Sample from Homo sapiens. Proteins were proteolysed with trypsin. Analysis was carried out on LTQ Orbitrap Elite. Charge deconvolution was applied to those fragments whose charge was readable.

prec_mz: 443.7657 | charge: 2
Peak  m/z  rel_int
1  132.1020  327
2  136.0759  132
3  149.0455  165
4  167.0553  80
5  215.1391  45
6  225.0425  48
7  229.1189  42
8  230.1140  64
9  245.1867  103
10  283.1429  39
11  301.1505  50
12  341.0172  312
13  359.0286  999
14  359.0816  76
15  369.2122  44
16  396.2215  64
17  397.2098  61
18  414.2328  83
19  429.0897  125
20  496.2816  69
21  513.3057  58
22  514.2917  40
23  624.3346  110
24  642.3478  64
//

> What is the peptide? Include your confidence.
QTALVELL (99%)

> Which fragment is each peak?
y1 (132.1020), y2 (245.1867), b2 (230.1140), b3 (301.1505), b4 (414.2328), b5 (513.3057), b6 (642.3478), b3-H2O (283.1429), b4-H2O (396.2215), b4-NH3 (397.2098), b5-NH3 (496.2816), b6-H2O (624.3346)

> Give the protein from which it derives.
Albumin (ALB, P02769, Bos taurus), residues 549 to 556; the same sequence is also encoded elsewhere (other genes: 1).

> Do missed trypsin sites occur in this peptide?
Zero.

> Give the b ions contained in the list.
b2, b3, b4, b5 and b6.

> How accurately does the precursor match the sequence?
The deviation from the calculated m/z of 443.7658 is -0.3 ppm.